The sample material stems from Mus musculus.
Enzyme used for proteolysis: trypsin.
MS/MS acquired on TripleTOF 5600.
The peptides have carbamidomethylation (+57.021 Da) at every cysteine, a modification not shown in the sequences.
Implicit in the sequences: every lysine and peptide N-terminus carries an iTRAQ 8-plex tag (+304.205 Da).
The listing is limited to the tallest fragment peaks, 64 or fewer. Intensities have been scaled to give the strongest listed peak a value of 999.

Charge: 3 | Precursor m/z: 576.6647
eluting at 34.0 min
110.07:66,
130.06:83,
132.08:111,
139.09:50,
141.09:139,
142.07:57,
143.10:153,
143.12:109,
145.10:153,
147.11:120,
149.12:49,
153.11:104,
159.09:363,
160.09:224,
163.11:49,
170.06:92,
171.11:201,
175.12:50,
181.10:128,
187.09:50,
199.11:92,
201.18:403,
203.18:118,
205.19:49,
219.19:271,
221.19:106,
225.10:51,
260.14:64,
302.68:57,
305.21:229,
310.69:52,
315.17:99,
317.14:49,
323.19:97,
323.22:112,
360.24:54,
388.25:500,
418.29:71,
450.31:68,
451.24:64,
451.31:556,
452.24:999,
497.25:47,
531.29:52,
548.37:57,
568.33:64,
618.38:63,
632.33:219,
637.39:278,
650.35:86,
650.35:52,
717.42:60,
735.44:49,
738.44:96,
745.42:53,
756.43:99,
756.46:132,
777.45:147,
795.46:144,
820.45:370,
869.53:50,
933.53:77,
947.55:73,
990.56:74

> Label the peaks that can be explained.
451.31 is y1; 637.39 is y2; 738.44 is y3; 795.46 is y4; 452.24 is b1; 650.35 is b3; 820.45 is b5; 933.53 is b6; 990.56 is b7; 310.69 is y2-NH3++; 777.45 is y4-H2O; 947.55 is y6-H2O; 531.29 is b2-H2O; 632.33 is b3-H2O; 745.42 is b4-H2O; 869.53 is b6-CH4SO; 143.12 is int LG-CO; 171.11 is int LG; 181.10 is int PT-H2O; 199.11 is int PT; 159.09 is imm. W; 305.21 is whole tag

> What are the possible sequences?
M(ox)PTLGLGTWK
Match confidence: very strong
Other contenders: none close

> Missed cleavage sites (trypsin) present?
The peptide contains none.

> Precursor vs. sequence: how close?
m/z calculated: 576.6707. Resulting error: -10.3 ppm.

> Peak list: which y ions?
y1, y2, y3 and y4.